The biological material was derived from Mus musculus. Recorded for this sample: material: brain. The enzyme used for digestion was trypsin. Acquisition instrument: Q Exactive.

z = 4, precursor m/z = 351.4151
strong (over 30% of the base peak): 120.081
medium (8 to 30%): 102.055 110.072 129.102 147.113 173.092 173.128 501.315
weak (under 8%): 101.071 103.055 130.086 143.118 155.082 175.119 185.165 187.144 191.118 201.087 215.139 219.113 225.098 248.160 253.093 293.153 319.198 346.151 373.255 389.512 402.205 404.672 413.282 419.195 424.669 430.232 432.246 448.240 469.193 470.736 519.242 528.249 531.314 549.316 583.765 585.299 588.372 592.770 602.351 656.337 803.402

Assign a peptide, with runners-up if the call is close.
FAEDHFAHEATK - 99%

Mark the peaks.
102.055 is immonium E, 110.072 is immonium H, 120.081 is immonium F, 129.102 is y1-H2O, 130.086 is y1-NH3, 147.113 is y1, 155.082 is AT-H2O internal, 173.092 is AT internal, 191.118 is a2, 201.087 is AE internal, 219.113 is b2, 225.098 is DH-CO internal, 248.160 is y2, 253.093 is DH internal, 293.153 is y5++, 319.198 is y3, 402.205 is y7++, 419.195 is y11+++, 430.232 is y4-H2O, 448.240 is y4, 470.736 is y8++, 519.242 is y9-H2O++, 528.249 is y9++, 583.765 is y10-H2O++, 585.299 is y5, 592.770 is y10++, 656.337 is y6, 803.402 is y7

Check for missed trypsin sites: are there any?
It has none.

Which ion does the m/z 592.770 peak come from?
mz=592.770; ion=y10++; description=the last 10 residues (EDHFAHEATK), charge 2+

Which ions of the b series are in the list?
b2.